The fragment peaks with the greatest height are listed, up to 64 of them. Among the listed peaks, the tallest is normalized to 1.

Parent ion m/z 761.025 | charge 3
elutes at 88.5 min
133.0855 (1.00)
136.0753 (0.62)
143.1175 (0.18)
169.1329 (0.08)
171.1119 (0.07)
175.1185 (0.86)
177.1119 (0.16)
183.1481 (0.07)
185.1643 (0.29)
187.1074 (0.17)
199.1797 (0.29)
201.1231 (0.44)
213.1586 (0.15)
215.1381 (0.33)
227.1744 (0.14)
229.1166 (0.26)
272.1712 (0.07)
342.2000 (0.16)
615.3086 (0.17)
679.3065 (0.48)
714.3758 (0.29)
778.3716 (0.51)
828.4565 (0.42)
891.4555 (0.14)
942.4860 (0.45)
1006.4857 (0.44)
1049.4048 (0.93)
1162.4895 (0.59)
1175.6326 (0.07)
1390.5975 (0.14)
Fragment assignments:
mz,ion
175.1185,y1
185.1643,int(LV-CO)
199.1797,int(LL-CO)
201.1231,int(LD-CO)
213.1586,int(LV)
227.1744,int(LL)
229.1166,int(LD)
342.2000,int(LLD)
615.3086,y5-CH4SO
679.3065,y5
714.3758,y6-CH4SO
778.3716,y6
891.4555,y7
942.4860,y8-CH4SO
1006.4857,y8
1049.4048,b9
1162.4895,b10
1390.5975,b12
Interpretation: KSDMVDDEELLDLVEM[Oxidation]EVR - 90%
PTMs: oxidation on M16
Measured neutral mass: 2280.053 Da
Peptide ends: one end was not made by the enzyme

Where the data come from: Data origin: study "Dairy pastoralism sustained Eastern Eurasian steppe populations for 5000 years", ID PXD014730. Ancient dental calculus from individuals at archaeological sites in the Eastern Eurasian steppe was analysed by shotgun proteomics to detect dietary milk proteins. The aim was to date the onset of ruminant and horse dairying across about 5000 years. Sample conditions: organism: Homo sapiens (ancient); material: dental calculus; extract: demineralized, SP3 protein extraction. Digestion enzyme: trypsin. What were the spectra measured on? Q Exactive.